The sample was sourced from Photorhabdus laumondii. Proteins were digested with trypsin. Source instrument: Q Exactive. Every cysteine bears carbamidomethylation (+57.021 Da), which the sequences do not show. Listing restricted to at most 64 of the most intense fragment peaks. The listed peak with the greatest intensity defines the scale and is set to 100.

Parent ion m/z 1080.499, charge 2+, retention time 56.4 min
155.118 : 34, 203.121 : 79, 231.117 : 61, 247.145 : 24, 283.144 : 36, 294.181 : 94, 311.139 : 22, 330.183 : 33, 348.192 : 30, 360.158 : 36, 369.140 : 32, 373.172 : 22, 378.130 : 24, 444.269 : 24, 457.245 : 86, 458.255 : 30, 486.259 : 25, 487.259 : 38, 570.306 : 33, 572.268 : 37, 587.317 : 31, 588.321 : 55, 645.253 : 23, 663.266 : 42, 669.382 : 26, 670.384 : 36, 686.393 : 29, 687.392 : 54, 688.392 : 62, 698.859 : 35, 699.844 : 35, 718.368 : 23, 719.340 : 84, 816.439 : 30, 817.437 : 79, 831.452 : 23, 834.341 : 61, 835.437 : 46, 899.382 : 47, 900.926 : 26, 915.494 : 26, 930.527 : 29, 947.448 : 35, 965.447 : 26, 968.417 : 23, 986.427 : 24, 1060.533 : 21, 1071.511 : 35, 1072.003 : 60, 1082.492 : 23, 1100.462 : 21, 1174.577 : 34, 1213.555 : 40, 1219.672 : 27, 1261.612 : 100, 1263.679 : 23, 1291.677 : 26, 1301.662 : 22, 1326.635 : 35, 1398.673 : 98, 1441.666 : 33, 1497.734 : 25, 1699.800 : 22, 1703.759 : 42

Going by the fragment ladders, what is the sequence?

Precursor at m/z 1080.499 and 2+, hence neutral mass 2158.983 Da.

y series, read from the C-terminus, beginning at water plus a proton (19.018):
y2 294.181: +275.163 = possibly F + K (order not shown)
y3 457.245: +163.064 = Y
y4 572.268: +115.023 = D
y5 719.340: +147.072 = F
y7 947.448: +228.108 = possibly D + L/I, or E + V, or M + P (order not shown)
y8 1060.533: +113.085 = L/I
y9 1174.577: +114.044 = N
y10 1261.612: +87.035 = S
y11 1398.673: +137.061 = H
y12 1497.734: +99.061 = V
y14 1699.800: +202.066 = possibly A + M, or D + S (order not shown)
From: last y ion; to: whole peptide (MH+); difference: 460.19 = a stretch that the mass alone does not identify

b-ion series, N-terminus onward, starting at 1.007 (a proton):
b2 231.117: +230.110 = possibly E + T, or M + V (order not shown)
b3 360.158: +129.041 = E
b(n) 663.266: +303.108 = a stretch that the mass alone does not identify
b(n) 986.427: +323.161 = a stretch that the mass alone does not identify
b(n) 1100.462: +114.035 = N
b(n) 1213.555: +113.093 = L/I
b(n) 1326.635: +113.080 = L/I
b(n) 1441.666: +115.031 = D
b(n) 1703.759: +262.093 = possibly D + F, or M + M (order not shown)
The last b ion falls 438.22 short of MH+ minus water, which corresponds to a stretch that the mass alone does not identify

Across the two ladders, b 360.158 to the complement of y 1699.800: 101.04 = T

Combined: (230.110 Da)ET(202.066 Da)VHSNLLDFDY(275.163 Da). These steps give only the mass of each gap. I and L are not distinguished.

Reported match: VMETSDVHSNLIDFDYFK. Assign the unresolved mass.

- VM: calculated 230.109, observed 230.110
- SD: calculated 202.059, observed 202.066
- FK: calculated 275.163, observed 275.163
The whole peptide comes to 2158.988 Da, against 2158.983 measured.

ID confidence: 0.99
Fragment assignments: a2 (203.12); b2 (231.12); YF-CO internal (283.14); y2 (294.18); YF internal (311.14); b3 (360.16); DFD internal (378.13); y3 (457.25); y3 13C (458.26); y4 (572.27); b6-H2O (645.25); b6 (663.27); y11++ (699.84); y5 (719.34); y15++ (900.93); y7 (947.45); y16++ (965.45); b9-H2O (968.42); b9 (986.43); y8 (1060.53); b10 (1100.46); y9 (1174.58); b11 (1213.56); y10 (1261.61); b12 (1326.64); y11 (1398.67); b13 (1441.67); y12 (1497.73); y14 (1699.80); b15 (1703.76)